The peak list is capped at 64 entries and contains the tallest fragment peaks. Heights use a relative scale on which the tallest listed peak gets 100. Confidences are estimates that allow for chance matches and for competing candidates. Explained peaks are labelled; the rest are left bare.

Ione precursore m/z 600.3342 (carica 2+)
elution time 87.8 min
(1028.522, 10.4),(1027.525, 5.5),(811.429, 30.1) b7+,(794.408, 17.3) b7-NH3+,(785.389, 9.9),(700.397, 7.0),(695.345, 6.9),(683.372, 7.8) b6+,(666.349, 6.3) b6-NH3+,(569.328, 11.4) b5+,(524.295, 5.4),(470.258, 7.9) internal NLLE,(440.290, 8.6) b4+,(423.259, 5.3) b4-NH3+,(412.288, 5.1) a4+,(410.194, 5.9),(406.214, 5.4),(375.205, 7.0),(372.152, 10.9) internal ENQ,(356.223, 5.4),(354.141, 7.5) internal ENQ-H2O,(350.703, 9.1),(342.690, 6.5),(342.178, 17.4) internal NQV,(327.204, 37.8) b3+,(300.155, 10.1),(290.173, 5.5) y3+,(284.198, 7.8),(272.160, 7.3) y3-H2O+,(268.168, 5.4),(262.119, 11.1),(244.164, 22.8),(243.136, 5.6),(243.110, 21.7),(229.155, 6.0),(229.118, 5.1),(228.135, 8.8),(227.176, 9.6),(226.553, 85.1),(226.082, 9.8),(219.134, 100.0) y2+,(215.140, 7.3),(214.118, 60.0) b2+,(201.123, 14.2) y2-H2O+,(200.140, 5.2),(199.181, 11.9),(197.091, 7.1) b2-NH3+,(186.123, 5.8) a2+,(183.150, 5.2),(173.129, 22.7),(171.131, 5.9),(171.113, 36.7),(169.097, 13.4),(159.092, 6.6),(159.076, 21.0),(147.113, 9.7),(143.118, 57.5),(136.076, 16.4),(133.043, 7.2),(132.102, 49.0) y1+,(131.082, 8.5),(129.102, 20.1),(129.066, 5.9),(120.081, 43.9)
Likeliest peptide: VNLLENQVASL 99%
Chemical formula: C52H90N14O18; Precursor mass error: -1.6 ppm; Explained intensity: 41%; Neutral mass: 1198.654 Da; Cleavage: one end was not made by the enzyme; Residues whose order the peaks leave open: V1-N2

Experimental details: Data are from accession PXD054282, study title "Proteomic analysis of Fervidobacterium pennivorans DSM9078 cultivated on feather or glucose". Species of origin: Fervidobacterium pennivorans DSM 9078. The sample was digested using trypsin. The instrument used was Orbitrap Exploris 480.